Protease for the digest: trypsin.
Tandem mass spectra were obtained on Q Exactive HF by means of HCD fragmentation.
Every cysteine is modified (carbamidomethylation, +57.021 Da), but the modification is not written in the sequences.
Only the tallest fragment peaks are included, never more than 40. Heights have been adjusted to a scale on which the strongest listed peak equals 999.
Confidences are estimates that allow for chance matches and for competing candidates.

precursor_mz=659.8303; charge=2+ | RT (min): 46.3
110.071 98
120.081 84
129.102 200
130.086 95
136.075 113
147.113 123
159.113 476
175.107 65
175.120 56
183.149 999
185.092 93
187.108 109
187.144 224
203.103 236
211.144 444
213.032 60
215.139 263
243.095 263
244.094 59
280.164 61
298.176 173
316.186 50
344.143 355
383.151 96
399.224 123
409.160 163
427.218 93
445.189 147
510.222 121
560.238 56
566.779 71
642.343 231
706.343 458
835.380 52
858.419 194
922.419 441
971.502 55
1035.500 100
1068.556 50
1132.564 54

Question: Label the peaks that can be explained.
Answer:
y1 +K 147.11
y4 +TM(ox)D 510.22
y6 +PV 706.34
y7 +E 835.38
y8 +S 922.42
y9 +L 1035.50
y10 +P 1132.56
y10^2+ 566.78
b2 +SV 187.11
y1-H2O 129.10
y1-NH3 130.09
y6-CH4SO 642.34
y8-CH4SO 858.42
y9-CH4SO 971.50
y10-CH4SO 1068.56
a2 159.11
int PLS-H2O 280.16
int PLS 298.18
int PLSE 427.22
int PVTM(ox)D 560.24

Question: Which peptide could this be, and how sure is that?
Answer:
1. SVPLSEPVTM(ox)DK [0.99]

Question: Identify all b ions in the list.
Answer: b2.

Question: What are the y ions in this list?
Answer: y1, y4, y6, y7, y8, y9 and y10.

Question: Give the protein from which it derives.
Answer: RNA helicase aquarius (AQR, O60306, Homo sapiens), residues 235 to 246.

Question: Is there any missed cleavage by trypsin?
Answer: Zero.